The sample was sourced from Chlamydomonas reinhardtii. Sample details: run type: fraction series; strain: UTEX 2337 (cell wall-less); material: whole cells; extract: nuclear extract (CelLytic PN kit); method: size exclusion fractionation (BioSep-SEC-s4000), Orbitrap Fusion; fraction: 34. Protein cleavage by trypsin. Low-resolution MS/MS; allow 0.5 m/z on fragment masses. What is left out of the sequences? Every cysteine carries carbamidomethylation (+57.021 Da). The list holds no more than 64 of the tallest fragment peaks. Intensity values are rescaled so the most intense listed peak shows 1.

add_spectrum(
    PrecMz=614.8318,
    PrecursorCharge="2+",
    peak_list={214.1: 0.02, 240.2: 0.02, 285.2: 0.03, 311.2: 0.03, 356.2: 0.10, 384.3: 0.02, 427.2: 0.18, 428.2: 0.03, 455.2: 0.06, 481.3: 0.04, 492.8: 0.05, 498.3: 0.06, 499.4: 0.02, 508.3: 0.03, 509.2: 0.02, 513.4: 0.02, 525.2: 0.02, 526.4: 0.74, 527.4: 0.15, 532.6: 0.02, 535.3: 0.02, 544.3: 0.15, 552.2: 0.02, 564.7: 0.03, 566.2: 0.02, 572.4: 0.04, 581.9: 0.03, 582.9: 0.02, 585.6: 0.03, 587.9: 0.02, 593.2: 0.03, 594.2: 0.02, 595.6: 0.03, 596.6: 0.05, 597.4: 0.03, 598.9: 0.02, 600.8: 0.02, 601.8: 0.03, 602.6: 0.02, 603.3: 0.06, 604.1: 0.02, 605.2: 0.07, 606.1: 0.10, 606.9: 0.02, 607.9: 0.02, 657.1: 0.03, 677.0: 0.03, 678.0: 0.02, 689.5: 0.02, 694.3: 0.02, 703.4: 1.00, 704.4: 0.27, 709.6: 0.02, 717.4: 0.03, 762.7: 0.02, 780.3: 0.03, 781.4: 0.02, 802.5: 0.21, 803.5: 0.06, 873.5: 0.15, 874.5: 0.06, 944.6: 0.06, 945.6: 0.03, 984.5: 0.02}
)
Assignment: AAAAAAVPASTTAR
Confidence: very strong
Close rivals: none found
PTMs: none | Molecular formula: C51H89N17O18 | Calculated monoisotopic mass: 1227.6571 Da | Intensity explained: 70% | Backbone bonds with an ion: 5 of 13 | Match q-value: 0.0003 | Protein: Uncharacterized protein (CHLRE_10g428050v5, A0A2K3D9M9) | Observed mass: 1227.649 Da | Order not fixed by the main ion series: P8-A9, S10-R14
Peak annotations: 703.4: y7, 526.4: b7, 704.4: y7 13C, 802.5: y8, 427.2: b6, 873.5: y9, 527.4: b7 13C, 356.2: b5, 606.1: p-H2O^2, 803.5: y8 13C, 944.6: y10, 874.5: y9 13C, 498.3: a7, 428.2: b6 13C, 285.2: b4, 945.6: y10 13C, 535.3: y5